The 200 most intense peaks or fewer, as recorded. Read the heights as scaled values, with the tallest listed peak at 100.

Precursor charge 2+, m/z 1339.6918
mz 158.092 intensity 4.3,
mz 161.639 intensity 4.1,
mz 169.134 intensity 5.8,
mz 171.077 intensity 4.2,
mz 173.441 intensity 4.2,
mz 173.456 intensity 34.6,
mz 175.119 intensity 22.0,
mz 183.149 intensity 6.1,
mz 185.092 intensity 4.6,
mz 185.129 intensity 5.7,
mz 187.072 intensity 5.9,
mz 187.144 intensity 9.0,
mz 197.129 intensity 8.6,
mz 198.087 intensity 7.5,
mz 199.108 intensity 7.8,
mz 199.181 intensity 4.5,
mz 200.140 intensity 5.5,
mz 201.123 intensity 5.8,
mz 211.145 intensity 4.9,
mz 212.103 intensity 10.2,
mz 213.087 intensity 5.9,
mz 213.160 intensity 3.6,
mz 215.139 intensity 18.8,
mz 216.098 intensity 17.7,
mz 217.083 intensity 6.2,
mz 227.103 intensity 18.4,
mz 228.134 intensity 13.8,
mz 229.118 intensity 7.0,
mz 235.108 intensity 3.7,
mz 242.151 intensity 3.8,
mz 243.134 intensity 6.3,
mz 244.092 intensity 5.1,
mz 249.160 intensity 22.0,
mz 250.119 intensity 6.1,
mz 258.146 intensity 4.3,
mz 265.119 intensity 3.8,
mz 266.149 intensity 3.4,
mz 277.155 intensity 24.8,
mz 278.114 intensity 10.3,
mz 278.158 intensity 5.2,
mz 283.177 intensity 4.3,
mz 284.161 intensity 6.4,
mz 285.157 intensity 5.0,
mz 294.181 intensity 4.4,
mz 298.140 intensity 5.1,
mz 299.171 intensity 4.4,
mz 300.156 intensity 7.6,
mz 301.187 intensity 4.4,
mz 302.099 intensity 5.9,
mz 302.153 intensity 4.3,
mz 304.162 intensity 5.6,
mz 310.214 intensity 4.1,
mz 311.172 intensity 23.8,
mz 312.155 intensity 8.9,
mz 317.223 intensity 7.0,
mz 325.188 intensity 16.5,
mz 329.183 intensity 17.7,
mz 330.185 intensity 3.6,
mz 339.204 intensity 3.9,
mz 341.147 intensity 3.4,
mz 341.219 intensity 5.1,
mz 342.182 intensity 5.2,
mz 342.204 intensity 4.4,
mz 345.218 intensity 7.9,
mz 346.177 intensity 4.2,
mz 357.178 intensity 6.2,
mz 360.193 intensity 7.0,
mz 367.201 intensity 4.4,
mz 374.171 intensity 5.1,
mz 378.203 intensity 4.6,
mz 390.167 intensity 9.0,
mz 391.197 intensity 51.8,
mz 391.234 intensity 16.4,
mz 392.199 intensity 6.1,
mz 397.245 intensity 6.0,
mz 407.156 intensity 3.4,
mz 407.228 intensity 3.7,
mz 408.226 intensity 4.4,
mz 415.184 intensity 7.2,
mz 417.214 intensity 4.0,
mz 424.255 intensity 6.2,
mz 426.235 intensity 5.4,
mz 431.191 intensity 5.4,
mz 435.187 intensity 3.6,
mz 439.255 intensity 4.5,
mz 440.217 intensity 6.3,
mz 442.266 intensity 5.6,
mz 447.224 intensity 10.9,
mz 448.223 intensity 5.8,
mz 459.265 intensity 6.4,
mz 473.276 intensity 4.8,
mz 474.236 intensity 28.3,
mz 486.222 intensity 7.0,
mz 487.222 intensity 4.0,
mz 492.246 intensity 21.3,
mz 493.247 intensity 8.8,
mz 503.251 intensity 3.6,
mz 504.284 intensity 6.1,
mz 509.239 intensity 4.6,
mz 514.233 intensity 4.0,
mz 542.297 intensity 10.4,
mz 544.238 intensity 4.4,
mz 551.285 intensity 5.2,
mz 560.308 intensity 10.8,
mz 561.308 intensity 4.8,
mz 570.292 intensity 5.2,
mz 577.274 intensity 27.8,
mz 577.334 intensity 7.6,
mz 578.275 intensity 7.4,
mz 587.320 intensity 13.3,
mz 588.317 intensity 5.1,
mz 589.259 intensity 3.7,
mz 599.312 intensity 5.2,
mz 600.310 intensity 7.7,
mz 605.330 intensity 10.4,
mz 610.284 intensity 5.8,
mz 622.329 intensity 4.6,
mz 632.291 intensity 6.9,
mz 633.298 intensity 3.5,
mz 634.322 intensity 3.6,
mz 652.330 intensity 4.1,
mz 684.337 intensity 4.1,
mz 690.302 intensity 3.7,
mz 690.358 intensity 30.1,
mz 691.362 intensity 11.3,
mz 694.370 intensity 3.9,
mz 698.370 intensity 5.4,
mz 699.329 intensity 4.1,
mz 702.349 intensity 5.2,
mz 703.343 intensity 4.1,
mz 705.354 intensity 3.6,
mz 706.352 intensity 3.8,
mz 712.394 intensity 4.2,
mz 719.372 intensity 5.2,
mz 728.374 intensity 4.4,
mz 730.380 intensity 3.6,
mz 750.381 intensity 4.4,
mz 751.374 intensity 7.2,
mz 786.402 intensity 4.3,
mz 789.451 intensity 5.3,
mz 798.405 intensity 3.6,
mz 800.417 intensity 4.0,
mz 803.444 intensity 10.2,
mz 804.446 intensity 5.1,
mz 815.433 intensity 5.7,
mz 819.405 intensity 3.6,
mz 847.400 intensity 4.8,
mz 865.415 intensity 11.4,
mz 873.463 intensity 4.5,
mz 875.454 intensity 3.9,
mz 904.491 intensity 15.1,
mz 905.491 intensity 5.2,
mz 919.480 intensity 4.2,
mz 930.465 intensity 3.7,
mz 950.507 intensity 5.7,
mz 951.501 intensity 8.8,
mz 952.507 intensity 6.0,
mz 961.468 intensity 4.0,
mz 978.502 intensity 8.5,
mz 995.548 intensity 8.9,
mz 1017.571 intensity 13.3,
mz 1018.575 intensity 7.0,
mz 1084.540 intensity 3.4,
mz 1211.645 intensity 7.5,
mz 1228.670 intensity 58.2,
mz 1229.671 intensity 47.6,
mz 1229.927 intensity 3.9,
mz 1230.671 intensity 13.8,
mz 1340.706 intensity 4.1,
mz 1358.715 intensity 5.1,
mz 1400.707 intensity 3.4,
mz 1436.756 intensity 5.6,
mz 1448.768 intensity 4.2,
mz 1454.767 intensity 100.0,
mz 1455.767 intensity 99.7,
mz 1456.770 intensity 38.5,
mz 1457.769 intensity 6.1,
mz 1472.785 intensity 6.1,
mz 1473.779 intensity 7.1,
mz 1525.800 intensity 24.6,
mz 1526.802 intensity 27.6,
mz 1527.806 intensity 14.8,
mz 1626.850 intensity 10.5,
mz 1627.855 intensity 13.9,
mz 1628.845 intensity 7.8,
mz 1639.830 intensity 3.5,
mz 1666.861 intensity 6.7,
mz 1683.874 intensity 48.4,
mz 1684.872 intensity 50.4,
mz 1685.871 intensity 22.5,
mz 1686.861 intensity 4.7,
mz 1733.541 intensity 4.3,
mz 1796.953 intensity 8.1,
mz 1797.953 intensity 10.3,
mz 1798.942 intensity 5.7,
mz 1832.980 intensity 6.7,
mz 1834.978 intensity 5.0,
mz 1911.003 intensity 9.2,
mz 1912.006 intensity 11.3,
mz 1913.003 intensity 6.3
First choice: YLNTLYNLGTAPEPNLTILWSER [99%]
Modifications: none | Molecular formula: C123H188N30O37 | Theoretical neutral mass: 2677.3752 Da | Error: -2.3 ppm | Intensity explained: 68% | Bond coverage: 18 of 22 | Protein: Formate acetyltransferase (pflB, D5RDZ7) | Location: 344-366 | Protein's organism: Fusobacterium nucleatum | Measured neutral mass: 2677.369 Da | Order not fixed by the main ion series: Y1-L2, P12-E13, P14-N15, W20-S21
Peaks accounted for:
* 175.119 = y1+
* 304.162 = y2+
* 577.274 = y4+
* 690.358 = y5+
* 803.444 = y6+
* 904.491 = y7+
* 1017.571 = y8+
* 1228.670 = y10+
* 1454.767 = y12+
* 1525.800 = y13+
* 1626.850 = y14+
* 1683.874 = y15+
* 1796.953 = y16+
* 1911.003 = y17+
* 277.155 = b2+
* 391.197 = b3+
* 492.246 = b4+
* 605.330 = b5+
* 158.092 = y1-NH3+
* 1211.645 = y10-NH3+
* 1436.756 = y12-H2O+
* 719.372 = y12-NH3++
* 1666.861 = y15-NH3+
* 374.171 = b3-NH3+
* 474.236 = b4-H2O+
* 587.320 = b5-H2O+
* 750.381 = b6-H2O+
* 751.374 = b6-NH3+
* 865.415 = b7-NH3+
* 978.502 = b8-NH3+
* 249.160 = a2+
* 577.334 = a5+
* 187.144 = int TL-CO
* 197.129 = int TL-H2O
* 198.087 = int NT-H2O
* 199.108 = int PE-CO
* 200.140 = int LN-CO
* 212.103 = int PN
* 215.139 = int TL
* 216.098 = int NT
* 217.083 = int SE
* 227.103 = int PE
* 228.134 = int LN
* 250.119 = int YN-CO
* 278.114 = int YN
* 285.157 = int NLG
* 298.140 = int APE
* 311.172 = int LNT-H2O
* 325.188 = int PNL
* 329.183 = int LNT
* 341.147 = int EPN
* 360.193 = int TLY-H2O
* 378.203 = int TLY
* 426.235 = int PNLT
* 442.266 = int LNTL
* 448.223 = int YNLG
* 504.284 = int LYNL
* 551.285 = int PEPNL
* 652.330 = int PEPNLT
* 278.158 = b2+ isotope
* 330.185 = int LNT isotope
* 392.199 = b3+ isotope
* 493.247 = b4+ isotope
* 578.275 = y4+ isotope
* 691.362 = y5+ isotope
* 804.446 = y6+ isotope
* 905.491 = y7+ isotope
* 1018.575 = y8+ isotope
* 1229.671 = y10+ isotope
* 1230.671 = y10+ 2nd isotope
* 1455.767 = y12+ isotope
* 1456.770 = y12+ 2nd isotope
* 1457.769 = y12+ 3rd isotope
* 1526.802 = y13+ isotope
* 1527.806 = y13+ 2nd isotope
* 1627.855 = y14+ isotope
* 1628.845 = y14+ 2nd isotope
* 1684.872 = y15+ isotope
* 1685.871 = y15+ 2nd isotope
* 1686.861 = y15+ 3rd isotope
* 1797.953 = y16+ isotope
* 1798.942 = y16+ 2nd isotope
* 1912.006 = y17+ isotope
* 1913.003 = y17+ 2nd isotope

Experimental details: Sample organism: Fusobacterium nucleatum subsp. nucleatum ATCC 23726. Experimental condition: strain: ATCC 23726; material: cells; genome: NZ_CP028109.1. Digestion of the proteins employed trypsin. Mass spectrometer Orbitrap Fusion, fragmentation HCD.